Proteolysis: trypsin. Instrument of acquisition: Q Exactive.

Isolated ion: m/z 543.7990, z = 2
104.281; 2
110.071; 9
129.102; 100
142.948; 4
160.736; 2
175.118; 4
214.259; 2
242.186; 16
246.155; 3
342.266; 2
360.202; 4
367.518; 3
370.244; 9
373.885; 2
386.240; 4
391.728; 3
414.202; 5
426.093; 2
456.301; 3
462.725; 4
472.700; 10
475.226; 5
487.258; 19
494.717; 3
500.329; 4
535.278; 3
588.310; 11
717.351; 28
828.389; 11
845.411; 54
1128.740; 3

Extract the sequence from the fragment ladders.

The uncharged mass of the precursor at m/z 543.7990 (2+) is 1085.583 Da.

Reading from the C-terminal end, the y series starts at water plus a proton (19.018):
y1 175.118: +156.100 = R
y2 246.155: +71.037 = A
y3 360.202: +114.047 = N
y4 475.226: +115.024 = D
y5 588.310: +113.084 = L/I
y6 717.351: +129.041 = E
y7 845.411: +128.060 = Q
Gap between the last y ion and the whole peptide (MH+): 241.18 = possibly K + L/I (order not shown)

Here is the b series, read from the N-terminus and starting from a proton (1.007):
b2 242.186: +241.179 = possibly K + L/I (order not shown)
b3 370.244: +128.058 = Q

Sequence with mass gaps: [gap 241.179]QELDNAR. Each L may be isoleucine.

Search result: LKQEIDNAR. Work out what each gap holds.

- LK: calculated 241.179, observed 241.179
Whole peptide: calculated 1085.583 Da, measured 1085.583.

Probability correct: 99%
Peak annotations: y1 (175.118), y2 (246.155), y3 (360.202), y4 (475.226), y5 (588.310), y6 (717.351), y7 (845.411), y8^2 (487.258), b2 (242.186), b3 (370.244), y7-NH3 (828.389), y7-H2O^2 (414.202)